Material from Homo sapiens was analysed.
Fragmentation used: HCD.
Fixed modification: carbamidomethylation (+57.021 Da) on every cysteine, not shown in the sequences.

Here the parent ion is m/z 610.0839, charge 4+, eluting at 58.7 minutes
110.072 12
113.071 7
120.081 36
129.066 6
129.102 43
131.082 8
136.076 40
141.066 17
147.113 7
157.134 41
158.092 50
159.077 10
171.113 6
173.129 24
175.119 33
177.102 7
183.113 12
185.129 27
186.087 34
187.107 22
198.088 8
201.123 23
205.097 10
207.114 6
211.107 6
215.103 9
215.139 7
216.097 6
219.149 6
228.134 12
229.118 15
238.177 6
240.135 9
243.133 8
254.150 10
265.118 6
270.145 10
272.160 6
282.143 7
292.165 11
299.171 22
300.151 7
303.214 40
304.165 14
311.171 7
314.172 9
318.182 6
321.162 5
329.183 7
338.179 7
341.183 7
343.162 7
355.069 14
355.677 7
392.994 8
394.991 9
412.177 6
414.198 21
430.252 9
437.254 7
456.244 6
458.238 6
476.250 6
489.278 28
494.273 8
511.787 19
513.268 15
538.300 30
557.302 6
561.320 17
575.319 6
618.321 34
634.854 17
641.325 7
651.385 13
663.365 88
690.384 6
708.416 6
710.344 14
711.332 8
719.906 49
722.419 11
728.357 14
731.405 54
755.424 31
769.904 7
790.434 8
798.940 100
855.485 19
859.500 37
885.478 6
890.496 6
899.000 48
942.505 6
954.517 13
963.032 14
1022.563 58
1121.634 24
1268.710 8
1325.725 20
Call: NALDVQSLSALGFVYKLEGEKR
Est. probability: 99%
Other contenders: nothing close
Molecular formula: C109H177N29O34; Precursor error: +2.1 ppm; Share of listed intensity explained: 82%; Cleavages seen: 19 of 21; Source protein: Interferon-induced protein with tetratricopeptide repeats 5 (IFIT5, Q13325); Taxon: Homo sapiens; Measured neutral mass: 2436.306 Da
Assignments: 175.119 y(1)+ | 303.214 y(2)+ | 489.278 y(4)+ | 618.321 y(5)+ | 731.405 y(6)+ | 859.500 y(7)+ | 430.252 y(7)++ | 1022.563 y(8)+ | 511.787 y(8)++ | 1121.634 y(9)+ | 561.320 y(9)++ | 1268.710 y(10)+ | 634.854 y(10)++ | 1325.725 y(11)+ | 663.365 y(11)++ | 719.906 y(12)++ | 755.424 y(13)++ | 798.940 y(14)++ | 855.485 y(15)++ | 899.000 y(16)++ | 963.032 y(17)++ | 186.087 b(2)+ | 299.171 b(3)+ | 414.198 b(4)+ | 513.268 b(5)+ | 641.325 b(6)+ | 728.357 b(7)+ | 790.434 y(14)-NH3++ | 954.517 y(17)-NH3++ | 282.143 b(3)-NH3+ | 710.344 b(7)-H2O+ | 711.332 b(7)-NH3+ | 158.092 a(2)+ | 131.082 int. SA-CO | 141.066 int. SA-H2O | 157.134 int. AL-CO | 159.077 int. SA | 171.113 int. LG | 173.129 int. SL-CO | 177.102 int. GF-CO | 183.113 int. SL-H2O | 185.129 int. AL | 187.107 int. DV-CO | 198.088 int. QS-H2O | 201.123 int. SL | 205.097 int. GF | 215.103 int. DV | 215.139 int. LE-CO | 216.097 int. QS | 228.134 int. VQ | 229.118 int. LD | 243.133 int. LE | 254.150 int. LSA-H2O | 272.160 int. LSA | 292.165 int. YK | 304.165 int. GFV | 311.171 int. QSL-H2O | 318.182 int. LGF | 329.183 int. QSL | 343.162 int. DVQ | 456.244 int. LDVQ | 538.300 int. FVYK | 120.081 immonium F | 136.076 immonium Y